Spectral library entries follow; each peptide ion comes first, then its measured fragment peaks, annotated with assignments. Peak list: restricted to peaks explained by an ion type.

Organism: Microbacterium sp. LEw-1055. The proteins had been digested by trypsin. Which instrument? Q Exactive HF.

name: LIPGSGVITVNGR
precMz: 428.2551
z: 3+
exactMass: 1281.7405
productMz: [127.086,155.081,173.128,175.119,199.181,201.125,242.113,299.135,329.157,346.182,398.202,445.250,511.287,546.302,659.381,959.525]
int: [11,38,96,27,100,27,14,29,8,30,37,31,8,59,34,9]
assignment: ["internal-PG-CO","internal-PG","internal-TV-CO","y1","a2","internal-TV","internal-PGS","internal-PGSG","y3-NH3","y3","internal-PGSGV","y4","internal-PGSGVI","y5","y6","y10"]
Match confidence: 99%

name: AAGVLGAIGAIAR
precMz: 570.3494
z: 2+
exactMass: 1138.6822
productMz: [86.097,115.087,143.082,175.119,200.104,213.159,228.135,242.150,246.157,271.176,299.172,313.189,487.298,600.382,671.423,728.442,841.526]
int: [57,13,45,30,76,10,12,11,9,79,38,10,33,12,11,100,66]
assignment: ["imm L/I","a2","b2","y1","b3","internal-VL","internal-AGV","internal-LGA","y2","a4","b4","internal-AIGA","y5","y6","y7","y8","y9"]
Match confidence: 99%